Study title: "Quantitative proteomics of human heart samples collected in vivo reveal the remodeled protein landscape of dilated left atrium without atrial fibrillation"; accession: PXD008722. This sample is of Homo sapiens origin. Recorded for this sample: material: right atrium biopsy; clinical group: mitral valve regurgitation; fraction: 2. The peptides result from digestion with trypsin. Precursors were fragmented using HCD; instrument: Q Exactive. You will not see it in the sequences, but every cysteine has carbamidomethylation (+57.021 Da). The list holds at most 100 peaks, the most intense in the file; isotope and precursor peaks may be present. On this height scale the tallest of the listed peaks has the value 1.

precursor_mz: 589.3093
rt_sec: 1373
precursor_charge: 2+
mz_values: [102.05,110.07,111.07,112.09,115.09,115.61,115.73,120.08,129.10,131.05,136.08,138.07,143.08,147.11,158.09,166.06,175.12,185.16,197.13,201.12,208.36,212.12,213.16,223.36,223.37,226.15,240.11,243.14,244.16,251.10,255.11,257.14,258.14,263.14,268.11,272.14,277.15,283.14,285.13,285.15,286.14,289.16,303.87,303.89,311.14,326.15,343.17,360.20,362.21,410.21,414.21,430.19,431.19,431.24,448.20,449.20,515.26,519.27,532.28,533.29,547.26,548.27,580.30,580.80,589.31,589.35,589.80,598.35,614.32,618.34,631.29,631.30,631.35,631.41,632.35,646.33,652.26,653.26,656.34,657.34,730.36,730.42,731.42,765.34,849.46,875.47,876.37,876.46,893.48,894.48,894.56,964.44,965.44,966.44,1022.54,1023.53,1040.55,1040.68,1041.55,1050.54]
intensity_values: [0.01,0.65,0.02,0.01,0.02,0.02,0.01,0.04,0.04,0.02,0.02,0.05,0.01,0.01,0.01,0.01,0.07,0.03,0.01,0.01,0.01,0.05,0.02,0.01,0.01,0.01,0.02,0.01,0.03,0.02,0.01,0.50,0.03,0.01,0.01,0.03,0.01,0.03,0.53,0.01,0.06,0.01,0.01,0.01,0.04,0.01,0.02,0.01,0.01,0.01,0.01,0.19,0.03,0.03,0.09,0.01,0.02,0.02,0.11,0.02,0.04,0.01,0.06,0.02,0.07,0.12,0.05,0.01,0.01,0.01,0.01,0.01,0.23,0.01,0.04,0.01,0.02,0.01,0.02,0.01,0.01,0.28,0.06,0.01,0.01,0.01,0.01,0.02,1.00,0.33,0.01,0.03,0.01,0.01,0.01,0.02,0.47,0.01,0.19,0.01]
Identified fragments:
y8 893.48
immonium H 110.07
b2 285.13
a2 257.14
y9 1040.55
y8+i 894.48
y7 730.42
y6 631.35
y9+i 1041.55
b3-H2O 430.19
y5 532.28
b3 448.20
precursor²⁺ 589.31
y1 175.12
y7+i 731.42
precursor-H2O²⁺ 580.30
b2+i 286.14
precursor²⁺+i 589.80
b4 547.26
int(FY) 311.14
y6+i 632.35
immonium F 120.08
a2+i 258.14
b3-H2O+i 431.19
y2-NH3 272.14
y4 431.24
int(FY-CO) 283.14
precursor-H2O²⁺+i 580.80
a4 519.27
int(AA-CO) 115.09
y9-NH3 1023.53
immonium H+i 111.07
y8-NH3 876.46
y3-NH3 343.17
immonium Y 136.08
y5-NH3 515.26
y5+i 533.29
y3 360.20
y8-H2O 875.47
int(YV) 263.14
b3+i 449.20
int(FYV) 410.21
b5 646.33
y1-NH3 158.09
y6-NH3 614.32
int(VT) 201.12
y4-NH3 414.21
y2 289.16
immonium R-NH3 112.09
int(AA) 143.08
b4+i 548.27
a5 618.34
y9-H2O 1022.54
int(YVV) 362.21
Assignment: HFYVVTAANR
Chance of being right: 99%
Mods: none
Chemical formula: C54H80N16O14
Theoretical neutral mass: 1176.6040 Da
Intensity explained: 89%
Backbone bonds with an ion: 9 of 9
Protein's organism: Homo sapiens